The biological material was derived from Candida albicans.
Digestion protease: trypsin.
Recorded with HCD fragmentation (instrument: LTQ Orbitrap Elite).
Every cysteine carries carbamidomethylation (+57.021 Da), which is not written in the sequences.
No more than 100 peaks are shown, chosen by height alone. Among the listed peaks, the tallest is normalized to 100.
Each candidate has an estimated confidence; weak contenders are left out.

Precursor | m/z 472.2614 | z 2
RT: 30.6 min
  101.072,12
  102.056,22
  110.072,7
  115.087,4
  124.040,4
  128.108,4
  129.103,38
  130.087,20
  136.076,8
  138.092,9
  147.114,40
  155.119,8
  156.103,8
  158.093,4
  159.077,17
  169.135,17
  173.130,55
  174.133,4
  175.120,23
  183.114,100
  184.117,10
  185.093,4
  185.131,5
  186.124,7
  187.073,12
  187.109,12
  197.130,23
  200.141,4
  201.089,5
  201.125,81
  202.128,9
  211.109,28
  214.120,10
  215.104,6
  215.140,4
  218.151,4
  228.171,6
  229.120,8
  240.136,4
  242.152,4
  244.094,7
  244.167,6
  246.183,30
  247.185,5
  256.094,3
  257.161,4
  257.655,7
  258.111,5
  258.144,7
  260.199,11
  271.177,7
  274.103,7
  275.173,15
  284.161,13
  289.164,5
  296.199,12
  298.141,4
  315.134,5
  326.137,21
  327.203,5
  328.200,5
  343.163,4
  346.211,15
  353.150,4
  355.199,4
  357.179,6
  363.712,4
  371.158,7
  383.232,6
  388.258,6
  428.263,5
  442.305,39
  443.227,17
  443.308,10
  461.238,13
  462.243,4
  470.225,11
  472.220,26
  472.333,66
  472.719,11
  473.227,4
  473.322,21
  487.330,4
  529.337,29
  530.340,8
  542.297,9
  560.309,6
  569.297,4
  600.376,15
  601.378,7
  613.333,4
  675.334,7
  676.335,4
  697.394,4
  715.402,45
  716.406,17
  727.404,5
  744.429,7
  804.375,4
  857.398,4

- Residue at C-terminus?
  Lysine [K].

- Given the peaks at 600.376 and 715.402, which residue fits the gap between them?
  gap=115.026; residue=aspartate (D); residue mass=115.027

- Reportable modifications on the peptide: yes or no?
  No.

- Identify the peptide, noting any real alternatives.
  EVDASPVVK
Confidence: 0.99
Other candidates: none

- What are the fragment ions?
  - y1, 147.114
- y2, 246.183
- y4, 442.305
- y5, 529.337
- y6, 600.376
- y7, 715.402
- b2, 229.120
- y1-H2O, 129.103
- y1-NH3, 130.087
- y2-H2O, 228.171
- y7-H2O, 697.394
- b2-H2O, 211.109
- b3-H2O, 326.137
- a1, 102.056
- a2, 201.125
- internal DAS-H2O, 256.094
- internal DAS, 274.103
- internal SPV, 284.161
- internal PVV, 296.199
- internal ASPV, 355.199
- internal DASP, 371.158
- internal SPVV, 383.232
- a2 iso1, 202.128
- y2 iso1, 247.185
- y4 iso1, 443.308
- y5 iso1, 530.340
- y6 iso1, 601.378
- y7 iso1, 716.406

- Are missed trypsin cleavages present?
  Zero missed sites.

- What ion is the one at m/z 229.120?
  It is b2 at m/z 229.120: the first 2 residues (EV), charge 1+.

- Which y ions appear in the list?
  y1, y2, y4, y5, y6 and y7.

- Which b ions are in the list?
  b2.